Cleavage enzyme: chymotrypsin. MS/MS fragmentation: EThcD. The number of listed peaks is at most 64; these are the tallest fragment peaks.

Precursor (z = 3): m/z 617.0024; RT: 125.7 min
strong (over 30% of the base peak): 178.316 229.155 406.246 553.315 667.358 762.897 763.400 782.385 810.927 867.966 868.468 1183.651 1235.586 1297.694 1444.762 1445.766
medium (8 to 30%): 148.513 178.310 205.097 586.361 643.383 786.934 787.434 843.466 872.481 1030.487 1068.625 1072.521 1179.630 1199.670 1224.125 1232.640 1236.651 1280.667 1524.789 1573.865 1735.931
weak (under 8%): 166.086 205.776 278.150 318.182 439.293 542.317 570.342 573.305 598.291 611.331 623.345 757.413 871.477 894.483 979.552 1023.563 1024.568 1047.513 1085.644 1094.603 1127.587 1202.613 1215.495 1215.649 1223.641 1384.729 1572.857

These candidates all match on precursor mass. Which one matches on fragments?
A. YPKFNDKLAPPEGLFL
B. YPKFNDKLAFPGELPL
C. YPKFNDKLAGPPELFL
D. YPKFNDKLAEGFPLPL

D. The b, y, c and z ions that match come to 16 for A, 20 for B, 16 for C and 26 for D.

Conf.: 0.99
Annotation: 205.097 is int. GF, 229.155 is y2, 278.150 is c2, 406.246 is c3, 439.293 is y4, 553.315 is c4, 570.342 is z5, 586.361 is y5, 611.331 is precursor-NH3+++, 643.383 is y6, 667.358 is c5, 757.413 is z7+H, 762.897 is c13++, 763.400 is c13++ isotope, 782.385 is c6, 786.934 is z14++, 787.434 is z14++ isotope, 810.927 is b14++, 843.466 is y8, 867.966 is c15++, 868.468 is c15++ isotope, 1023.563 is c8, 1024.568 is c8 isotope, 1068.625 is z10, 1094.603 is c9, 1183.651 is z11, 1199.670 is y11, 1223.641 is c10, 1280.667 is c11, 1297.694 is z12, 1444.762 is z13, 1445.766 is z13+H, 1524.789 is c13, 1572.857 is z14, 1573.865 is z14+H